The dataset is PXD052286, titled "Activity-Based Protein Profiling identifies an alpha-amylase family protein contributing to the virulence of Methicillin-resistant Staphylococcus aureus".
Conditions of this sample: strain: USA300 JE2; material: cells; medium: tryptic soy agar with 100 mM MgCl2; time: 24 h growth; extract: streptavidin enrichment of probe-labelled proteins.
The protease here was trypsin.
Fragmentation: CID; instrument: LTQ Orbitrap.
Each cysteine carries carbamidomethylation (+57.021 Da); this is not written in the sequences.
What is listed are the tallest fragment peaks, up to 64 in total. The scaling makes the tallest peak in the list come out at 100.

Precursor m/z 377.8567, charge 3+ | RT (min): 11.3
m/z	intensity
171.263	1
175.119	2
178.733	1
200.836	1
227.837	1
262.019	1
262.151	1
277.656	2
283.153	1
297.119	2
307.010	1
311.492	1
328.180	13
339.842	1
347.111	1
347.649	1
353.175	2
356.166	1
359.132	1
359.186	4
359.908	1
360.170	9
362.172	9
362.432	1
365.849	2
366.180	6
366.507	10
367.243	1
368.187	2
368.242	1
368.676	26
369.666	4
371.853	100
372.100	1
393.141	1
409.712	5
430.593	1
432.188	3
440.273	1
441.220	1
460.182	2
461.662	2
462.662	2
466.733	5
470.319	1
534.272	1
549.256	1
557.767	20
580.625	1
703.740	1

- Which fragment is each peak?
  y1 +R 175.12 | y3 +HE 441.22 | y4^2+ +L 277.66 | y5^2+ +T 328.18 | y6^2+ +Y 409.71 | y7^2+ +N 466.73 | y7^3+ 311.49 | b3-NH3 297.12 | b4-NH3 460.18 | precursor-H2O^3+ 371.85

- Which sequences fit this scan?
  QANYTLHER (confidence 99%)